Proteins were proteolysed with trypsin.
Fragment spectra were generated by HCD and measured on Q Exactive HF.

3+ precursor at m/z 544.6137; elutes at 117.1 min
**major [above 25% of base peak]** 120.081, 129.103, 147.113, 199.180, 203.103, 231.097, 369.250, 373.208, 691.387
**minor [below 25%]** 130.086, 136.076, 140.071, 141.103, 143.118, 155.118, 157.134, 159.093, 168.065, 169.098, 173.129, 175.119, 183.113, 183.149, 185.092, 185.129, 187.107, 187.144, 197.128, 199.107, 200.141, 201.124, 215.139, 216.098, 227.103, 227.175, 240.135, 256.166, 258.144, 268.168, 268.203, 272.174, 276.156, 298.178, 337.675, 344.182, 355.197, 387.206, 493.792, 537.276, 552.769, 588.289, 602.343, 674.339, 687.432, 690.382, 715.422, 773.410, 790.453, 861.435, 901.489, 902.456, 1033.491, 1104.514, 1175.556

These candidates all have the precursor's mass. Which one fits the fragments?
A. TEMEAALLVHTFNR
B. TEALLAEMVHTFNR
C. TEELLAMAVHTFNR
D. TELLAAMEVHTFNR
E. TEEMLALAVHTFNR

TELLAAMEVHTFNR, labeled D.

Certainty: confident, 99%
Fragment assignments:
| m/z | ion |
|---|---|
| 120.08 | F immonium |
| 175.12 | y1 |
| 203.10 | a2 |
| 231.10 | b2 |
| 256.17 | internal-LAA |
| 337.68 | y5++ |
| 344.18 | b3 |
| 369.25 | internal-LLAA |
| 387.21 | y6++ |
| 537.28 | y4 |
| 552.77 | y9++ |
| 588.29 | y10++ |
| 674.34 | y5 |
| 773.41 | y6 |
| 902.46 | y7 |
| 1033.49 | y8 |
| 1104.51 | y9 |
| 1175.56 | y10 |